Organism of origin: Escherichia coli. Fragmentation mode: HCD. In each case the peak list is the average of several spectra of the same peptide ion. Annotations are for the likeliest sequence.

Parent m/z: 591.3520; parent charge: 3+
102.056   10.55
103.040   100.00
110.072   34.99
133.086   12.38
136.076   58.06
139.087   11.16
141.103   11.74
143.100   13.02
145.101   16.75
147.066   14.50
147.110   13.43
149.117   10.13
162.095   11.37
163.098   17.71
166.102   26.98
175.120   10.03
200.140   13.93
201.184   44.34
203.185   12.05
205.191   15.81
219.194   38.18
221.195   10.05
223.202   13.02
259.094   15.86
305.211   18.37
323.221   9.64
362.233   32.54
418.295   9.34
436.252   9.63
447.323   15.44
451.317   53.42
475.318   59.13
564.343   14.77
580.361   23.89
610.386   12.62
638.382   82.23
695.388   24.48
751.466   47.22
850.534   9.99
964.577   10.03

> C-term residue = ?
Lysine, written K.

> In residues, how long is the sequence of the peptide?
10 residues.

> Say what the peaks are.
y1 +K[iTRAQ8plex] = 451.32 | y2 +E = 580.36 | y3 +D = 695.39 | b1 +[iTRAQ8plex]-G = 362.23 | b2 +I = 475.32 | b3 +Y = 638.38 | b4 +L = 751.47 | b5 +V = 850.53 | b6 +N = 964.58 | a2 = 447.32 | a3 = 610.39 | imm. E = 102.06 | imm. Y = 136.08 | tag ion = 305.21

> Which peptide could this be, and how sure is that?
[iTRAQ8plex]-GIYLVNLDEK[iTRAQ8plex] (prob. 99%)

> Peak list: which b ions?
b1, b2, b3, b4, b5 and b6.

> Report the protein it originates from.
D-allose-binding periplasmic protein (alsB, P39265), residues 107 to 116.

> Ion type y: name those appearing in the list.
y1, y2 and y3.

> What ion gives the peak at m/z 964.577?
For m/z 964.577, the assignment is b6: the first 6 residues (GIYLVN), charge 1+.